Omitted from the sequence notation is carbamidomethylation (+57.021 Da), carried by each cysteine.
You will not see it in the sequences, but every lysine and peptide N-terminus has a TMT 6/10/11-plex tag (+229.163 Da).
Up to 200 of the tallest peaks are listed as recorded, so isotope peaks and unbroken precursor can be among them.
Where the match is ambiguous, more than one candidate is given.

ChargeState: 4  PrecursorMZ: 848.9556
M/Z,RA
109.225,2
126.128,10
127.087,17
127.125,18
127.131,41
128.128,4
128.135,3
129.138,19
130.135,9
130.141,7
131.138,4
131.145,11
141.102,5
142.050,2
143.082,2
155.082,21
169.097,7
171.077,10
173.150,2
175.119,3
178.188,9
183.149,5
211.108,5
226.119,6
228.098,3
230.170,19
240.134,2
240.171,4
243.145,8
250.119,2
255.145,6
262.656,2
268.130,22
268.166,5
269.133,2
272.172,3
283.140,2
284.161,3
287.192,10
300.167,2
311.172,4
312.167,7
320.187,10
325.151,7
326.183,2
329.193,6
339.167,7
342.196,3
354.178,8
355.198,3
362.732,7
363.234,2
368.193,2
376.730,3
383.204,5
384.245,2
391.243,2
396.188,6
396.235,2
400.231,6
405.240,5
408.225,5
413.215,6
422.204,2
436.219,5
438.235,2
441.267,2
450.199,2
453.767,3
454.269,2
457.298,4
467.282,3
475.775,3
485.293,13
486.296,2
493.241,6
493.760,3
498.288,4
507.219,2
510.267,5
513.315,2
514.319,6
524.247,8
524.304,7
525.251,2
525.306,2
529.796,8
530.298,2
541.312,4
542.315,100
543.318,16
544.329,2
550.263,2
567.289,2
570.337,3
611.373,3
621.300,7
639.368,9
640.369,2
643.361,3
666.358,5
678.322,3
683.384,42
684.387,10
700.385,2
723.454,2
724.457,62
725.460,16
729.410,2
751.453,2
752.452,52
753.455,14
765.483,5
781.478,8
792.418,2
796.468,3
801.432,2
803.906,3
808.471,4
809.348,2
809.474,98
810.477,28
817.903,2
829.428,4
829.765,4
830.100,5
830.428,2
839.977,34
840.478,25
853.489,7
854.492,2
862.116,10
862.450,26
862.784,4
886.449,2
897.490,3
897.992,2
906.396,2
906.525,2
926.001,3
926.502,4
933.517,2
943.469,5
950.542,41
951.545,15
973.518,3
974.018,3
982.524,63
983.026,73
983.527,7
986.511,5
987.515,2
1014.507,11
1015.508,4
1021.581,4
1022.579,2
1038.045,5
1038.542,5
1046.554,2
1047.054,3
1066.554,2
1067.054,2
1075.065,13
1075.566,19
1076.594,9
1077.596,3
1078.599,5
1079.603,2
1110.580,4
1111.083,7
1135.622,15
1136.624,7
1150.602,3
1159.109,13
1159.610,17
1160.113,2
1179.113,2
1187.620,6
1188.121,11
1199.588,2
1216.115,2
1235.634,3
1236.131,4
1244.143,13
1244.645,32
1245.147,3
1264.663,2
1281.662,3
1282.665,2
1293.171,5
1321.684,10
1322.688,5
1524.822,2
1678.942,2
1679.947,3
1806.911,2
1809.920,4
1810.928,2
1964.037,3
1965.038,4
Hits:
1. GPTGPIGPP[+15.9949]GPAGQP[+15.9949]GDKGEGGAPGLP[+15.9949]GIAGPR (90%)
PTMs: oxidation on P9, oxidation on P15 and oxidation on P27
Elemental formula: C142[13C]8H240N40[15N]2O47
Calculated mass: 3391.7890 Da
Precursor mass error: +1.3 ppm
Bond coverage: 32 of 32
Taxon: Homo sapiens
Measured neutral mass: 3391.793 Da
Residues whose order the peaks leave open: none
Labelled peaks:
b4: 542.315
b7: 809.474
y19^2 iso1: 983.026
y19^2: 982.524
a6: 724.457
b6: 752.452
y7: 683.384
y10: 950.542
reporter ion: 127.131
y16^2: 839.977
y25^2 iso1: 1244.645
b7 iso1: 810.477
y26^3 iso1: 862.450
y16^2 iso1: 840.478
int(GPP[+15.9949]): 268.130
int(GP): 155.082
whole tag: 230.170
reporter ion: 129.138
y21^2 iso1: 1075.566
reporter ion: 127.125
y23^2 iso1: 1159.610
int(GP-CO): 127.087
b4 iso1: 543.318
a6 iso1: 725.460
y10 iso1: 951.545
y13: 1135.622
b6 iso1: 753.455
b3: 485.293
y21^2: 1075.065
y25^2: 1244.143
y23^2: 1159.109
reporter ion: 131.145
y24^2 iso1: 1188.121
y26^3: 862.116
y15: 1321.684
int(P[+15.9949]G): 171.077
reporter ion: 126.128
b1: 287.192
y7 iso1: 684.387
reporter ion: 130.135
b5: 639.368
b10: 1076.594
int(P[+15.9949]GPAGQ): 524.247
int(PAGQ): 354.178
a7: 781.478
reporter ion: 130.141
y22^2 iso1: 1111.083
y3-NH3: 312.167
b4-H2O: 524.304
int(P[+15.9949]GPA): 339.167
int(GPP[+15.9949]G): 325.151
int(PA): 169.097
y13 iso1: 1136.624
y9: 853.489
y19^2 iso2: 983.527
int(PP[+15.9949]GPAG): 493.241
int(P[+15.9949]GPAG): 396.188
y3: 329.193
y2-NH3: 255.145
int(GPA): 226.119
a4: 514.319
y24^2: 1187.620
y4: 400.231
int(PP[+15.9949]): 211.108
int(PP[+15.9949]GPA): 436.219
y15 iso1: 1322.688
y20-NH3^2: 1038.045
y7-NH3: 666.358
y20-NH3^2 iso1: 1038.542
y4-NH3: 383.204
y12: 1078.599
int(GPI): 268.166
int(PA-CO): 141.102
y18^2 iso1: 926.502
y22^2: 1110.580
reporter ion: 131.138
int(P[+15.9949]GDKGE): 829.428
reporter ion: 128.128
a3: 457.298
y19 iso1: 1965.038
y26^3 iso2: 862.784
y25-NH3^2 iso1: 1236.131
y11: 1021.581
y25^2 iso2: 1245.147
int(P[+15.9949]GDK): 643.361
y19-H2O^2 iso1: 974.018
b10 iso1: 1077.596
y8: 796.468
y2: 272.172
b3-H2O: 467.282
y7^2: 342.196
y10^2: 475.775
y6: 570.337
a5: 611.373
y18^2: 926.001
y19: 1964.037
y17^2: 897.490
int(GLP[+15.9949]): 284.161
y19-H2O^2: 973.518
y25-NH3^2: 1235.634
reporter ion: 128.135
y16 iso1: 1679.947
y1: 175.119
y23-NH3^2: 1150.602
int(P[+15.9949]GIA): 355.198
y20^2 iso1: 1047.054
y14: 1264.663
y10-NH3: 933.517
y5: 513.315
y9 iso1: 854.492
y17^2 iso1: 897.992
int(P[+15.9949]GDKG): 700.385
b8: 906.525
b2: 384.245
y21-NH3^2: 1066.554
b3 iso1: 486.296
b5 iso1: 640.369
y23^2 iso2: 1160.113
y20^2: 1046.554
y16: 1678.942
y12 iso1: 1079.603
int(P[+15.9949]G-CO): 143.082
y21-NH3^2 iso1: 1067.054
y24-NH3^2: 1179.113
int(GPP[+15.9949]) iso1: 269.133
int(P[+15.9949]GPAGQ) iso1: 525.251
int(PGLP[+15.9949]G): 438.235
b4-H2O iso1: 525.306
int(GPAG): 283.140
y11 iso1: 1022.579
int(P[+15.9949]GDKGE) iso1: 830.428
int(KGE): 544.329

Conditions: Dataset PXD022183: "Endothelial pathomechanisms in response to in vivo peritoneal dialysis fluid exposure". The sample under study is from Homo sapiens. Proteins were proteolysed with trypsin. MS/MS on Q Exactive, fragmentation by HCD.